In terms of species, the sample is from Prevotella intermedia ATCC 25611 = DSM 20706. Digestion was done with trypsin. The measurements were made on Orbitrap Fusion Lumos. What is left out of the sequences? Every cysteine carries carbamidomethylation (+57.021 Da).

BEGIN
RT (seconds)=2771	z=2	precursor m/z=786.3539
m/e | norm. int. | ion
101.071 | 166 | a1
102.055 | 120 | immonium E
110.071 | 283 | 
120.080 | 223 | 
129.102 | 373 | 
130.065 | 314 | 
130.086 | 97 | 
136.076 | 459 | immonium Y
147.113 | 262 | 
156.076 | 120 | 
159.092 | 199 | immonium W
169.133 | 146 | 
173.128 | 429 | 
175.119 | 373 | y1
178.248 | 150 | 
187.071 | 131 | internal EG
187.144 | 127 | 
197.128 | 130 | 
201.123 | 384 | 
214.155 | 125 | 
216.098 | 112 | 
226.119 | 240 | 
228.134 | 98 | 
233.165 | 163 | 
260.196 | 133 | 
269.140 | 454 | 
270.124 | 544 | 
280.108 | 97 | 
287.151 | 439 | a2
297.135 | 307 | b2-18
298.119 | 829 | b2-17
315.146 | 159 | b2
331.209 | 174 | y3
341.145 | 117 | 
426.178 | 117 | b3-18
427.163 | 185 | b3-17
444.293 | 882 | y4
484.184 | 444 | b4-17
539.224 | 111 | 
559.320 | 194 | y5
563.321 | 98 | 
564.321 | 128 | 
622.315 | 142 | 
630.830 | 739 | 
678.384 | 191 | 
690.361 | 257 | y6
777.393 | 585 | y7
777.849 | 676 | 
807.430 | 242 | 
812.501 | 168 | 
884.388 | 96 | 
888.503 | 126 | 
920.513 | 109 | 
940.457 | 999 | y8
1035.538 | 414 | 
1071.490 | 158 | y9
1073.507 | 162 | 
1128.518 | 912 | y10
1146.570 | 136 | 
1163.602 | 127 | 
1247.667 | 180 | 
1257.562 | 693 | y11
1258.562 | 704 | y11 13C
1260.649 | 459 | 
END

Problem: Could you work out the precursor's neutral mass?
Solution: 1570.693 Da [(m/z − 1.00728) × 2].

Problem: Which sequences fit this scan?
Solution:
  QWEGMYSMDLGVR: 0.99

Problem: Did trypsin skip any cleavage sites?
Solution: Zero.

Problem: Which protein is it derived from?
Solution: Gliding motility protein GldH (CTM50_11485, A0A2D3NE03), residues 54 to 66 (other genes whose proteins hold it: 9).